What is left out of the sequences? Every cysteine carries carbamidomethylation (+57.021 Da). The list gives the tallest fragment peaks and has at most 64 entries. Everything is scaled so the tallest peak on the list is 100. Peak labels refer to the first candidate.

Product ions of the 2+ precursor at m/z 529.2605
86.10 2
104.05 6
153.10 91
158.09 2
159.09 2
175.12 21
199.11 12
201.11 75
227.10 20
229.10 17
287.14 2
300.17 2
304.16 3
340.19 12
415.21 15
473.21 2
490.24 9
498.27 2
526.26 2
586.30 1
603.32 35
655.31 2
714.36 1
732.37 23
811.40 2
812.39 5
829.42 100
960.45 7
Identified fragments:
y1 175.12
y2 304.16
y3 490.24
y4 603.32
y5 732.37
y6 829.42
y6 2+ 415.21
y7 960.45
b2 229.10
y1-NH3 158.09
y2-NH3 287.14
y3-NH3 473.21
y4-NH3 586.30
y5-H2O 714.36
y6-NH3 812.39
a2 201.11
int. PE-CO 199.11
int. PE 227.10
int. LW 300.17
int. PEL 340.19
int. PELWE 655.31
immonium L/I 86.10
immonium M 104.05
immonium W 159.09
ID: PMPELWER - 99%
Modified residues: none
Calculated monoisotopic mass: 1056.5063 Da
Precursor error: +0.2 ppm
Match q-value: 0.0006
Source protein: Arginine kinase (DPMN_045310, A0A9D4I1A3)
Organism: Dreissena polymorpha
Observed mass: 1056.506 Da
Order taken from the database: none

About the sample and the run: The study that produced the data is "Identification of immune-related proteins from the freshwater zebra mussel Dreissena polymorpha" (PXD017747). The specimen is from Dreissena polymorpha. The digest was prepared with trypsin. Instrument | Q Exactive HF.